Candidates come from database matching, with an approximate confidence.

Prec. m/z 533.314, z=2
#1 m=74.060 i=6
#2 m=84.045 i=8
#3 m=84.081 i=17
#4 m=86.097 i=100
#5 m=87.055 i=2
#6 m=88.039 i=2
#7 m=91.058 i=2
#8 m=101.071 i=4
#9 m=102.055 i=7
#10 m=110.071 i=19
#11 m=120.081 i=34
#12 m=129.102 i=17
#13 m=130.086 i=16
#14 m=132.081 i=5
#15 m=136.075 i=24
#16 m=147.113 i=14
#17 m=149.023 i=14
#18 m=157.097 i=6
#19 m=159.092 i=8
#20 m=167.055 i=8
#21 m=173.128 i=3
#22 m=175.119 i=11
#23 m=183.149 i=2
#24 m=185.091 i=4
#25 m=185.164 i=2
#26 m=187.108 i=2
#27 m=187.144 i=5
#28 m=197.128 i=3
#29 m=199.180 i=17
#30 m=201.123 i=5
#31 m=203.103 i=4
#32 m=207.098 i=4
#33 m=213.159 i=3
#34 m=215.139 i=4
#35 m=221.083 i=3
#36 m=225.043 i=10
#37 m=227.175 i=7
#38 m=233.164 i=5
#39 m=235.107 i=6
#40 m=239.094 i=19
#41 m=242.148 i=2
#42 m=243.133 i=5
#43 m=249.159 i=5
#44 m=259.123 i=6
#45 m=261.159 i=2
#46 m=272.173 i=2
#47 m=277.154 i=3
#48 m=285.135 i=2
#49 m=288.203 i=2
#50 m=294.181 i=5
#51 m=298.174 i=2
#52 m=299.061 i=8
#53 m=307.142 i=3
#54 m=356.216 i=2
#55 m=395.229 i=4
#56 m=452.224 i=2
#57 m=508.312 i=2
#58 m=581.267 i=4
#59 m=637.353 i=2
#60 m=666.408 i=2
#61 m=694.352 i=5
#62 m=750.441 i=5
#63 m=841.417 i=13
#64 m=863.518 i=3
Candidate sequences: {"TTILELTFK": "99%"}
Modifications: none
Chemical formula: C50H84N10O15
From protein: HEAT repeat protein (G4LVD2)
Location: 217-225
Residues the ladder does not order: none
Explained peaks: 74.060 (a1); 84.045 (imm. E-H2O); 84.081 (imm. K-NH3); 86.097 (imm. L/I); 102.055 (imm. E); 120.081 (imm. F); 129.102 (y1-H2O); 130.086 (y1-NH3); 147.113 (y1); 185.091 (b2-H2O); 203.103 (b2); 277.154 (y2-NH3); 294.181 (y2); 298.174 (b3-H2O); 356.216 (int. ILE); 395.229 (y3); 508.312 (y4); 637.353 (y5); 750.441 (y6); 863.518 (y7)

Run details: Taxon: Schistosoma mansoni. The proteins were cleaved with trypsin.